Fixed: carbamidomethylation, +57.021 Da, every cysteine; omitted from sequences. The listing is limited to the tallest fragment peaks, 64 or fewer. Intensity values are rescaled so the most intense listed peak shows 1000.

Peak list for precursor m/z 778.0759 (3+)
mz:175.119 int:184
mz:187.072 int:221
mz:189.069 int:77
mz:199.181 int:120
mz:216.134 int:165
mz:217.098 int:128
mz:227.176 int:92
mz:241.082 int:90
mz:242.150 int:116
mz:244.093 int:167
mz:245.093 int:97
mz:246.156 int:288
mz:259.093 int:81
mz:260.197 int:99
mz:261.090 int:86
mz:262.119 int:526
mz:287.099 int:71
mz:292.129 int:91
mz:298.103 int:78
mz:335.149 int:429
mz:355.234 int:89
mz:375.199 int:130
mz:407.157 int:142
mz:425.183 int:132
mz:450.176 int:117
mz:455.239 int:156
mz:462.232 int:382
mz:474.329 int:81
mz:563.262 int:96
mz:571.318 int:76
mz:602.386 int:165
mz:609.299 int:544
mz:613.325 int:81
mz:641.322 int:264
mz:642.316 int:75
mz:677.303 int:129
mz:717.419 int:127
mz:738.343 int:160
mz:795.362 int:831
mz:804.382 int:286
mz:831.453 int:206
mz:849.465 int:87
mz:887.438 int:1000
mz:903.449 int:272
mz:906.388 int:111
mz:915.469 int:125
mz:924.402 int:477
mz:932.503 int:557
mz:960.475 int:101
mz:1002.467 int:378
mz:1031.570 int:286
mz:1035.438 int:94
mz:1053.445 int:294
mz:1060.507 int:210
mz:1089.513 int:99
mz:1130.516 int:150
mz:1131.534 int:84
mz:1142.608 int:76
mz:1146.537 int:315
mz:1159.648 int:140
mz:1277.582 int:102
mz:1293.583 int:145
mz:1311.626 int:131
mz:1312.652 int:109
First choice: ILQSFGQNGDIQVTNDGATILK (99%)
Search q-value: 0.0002; Protein: T-complex protein 1 subunit beta (NEMVEDRAFT_v1g124119, A7SMT4); Protein positions: 25-46; Organism: Nematostella vectensis; Neutral mass: 2331.206 Da; Order taken from the database: S4-D10, I11-Q12, G17-A18, T19-I20, L21-K22
Labelled peaks: 199.18 a2; 227.18 b2; 260.20 y2; 355.23 b3; 474.33 y4; 571.32 b5-H2O; 602.39 y6; 717.42 y7; 831.45 y8; 915.47 y9-NH3; 932.50 y9; 1031.57 y10; 1060.51 b10; 1142.61 y11-NH3

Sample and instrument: The biological source of the sample is Nematostella vectensis. Cleavage enzyme: trypsin. Spectra were recorded on Q Exactive using HCD fragmentation.